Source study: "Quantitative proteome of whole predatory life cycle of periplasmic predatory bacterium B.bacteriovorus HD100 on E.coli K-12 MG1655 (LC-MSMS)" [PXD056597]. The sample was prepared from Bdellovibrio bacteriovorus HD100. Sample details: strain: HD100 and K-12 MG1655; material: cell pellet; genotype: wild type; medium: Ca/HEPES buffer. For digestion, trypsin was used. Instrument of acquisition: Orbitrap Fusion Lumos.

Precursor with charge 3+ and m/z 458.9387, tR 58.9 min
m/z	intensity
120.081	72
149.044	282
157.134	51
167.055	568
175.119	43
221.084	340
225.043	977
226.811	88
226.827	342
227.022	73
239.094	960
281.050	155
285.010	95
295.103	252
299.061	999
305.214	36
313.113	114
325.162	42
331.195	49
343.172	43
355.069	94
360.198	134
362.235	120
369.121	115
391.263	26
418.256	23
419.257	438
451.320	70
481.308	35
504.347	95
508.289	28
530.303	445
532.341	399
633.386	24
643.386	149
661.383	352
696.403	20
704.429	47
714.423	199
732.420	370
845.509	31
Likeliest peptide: (tmtpro)-NIEALAVQGR
Assignment confidence: 99%
Matched intensity: 32%
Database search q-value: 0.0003
Protein: Quinone oxidoreductase (qor, Q6MQZ6)
Location: 224-233
Taxon: Bdellovibrio bacteriovorus
Residues whose order the peaks leave open: A6-V7, Q8-G9
Annotated peaks: y1 = 175.119, cleaved tag = 305.214, y3-NH3 = 343.172, y3 = 360.198, a1 = 391.263, b1 = 419.257, a2 = 504.347, y5 = 530.303, b2 = 532.341, a3 = 633.386, y6 = 643.386, b3 = 661.383, a4 = 704.429, y7 = 714.423, b4 = 732.420, b5 = 845.509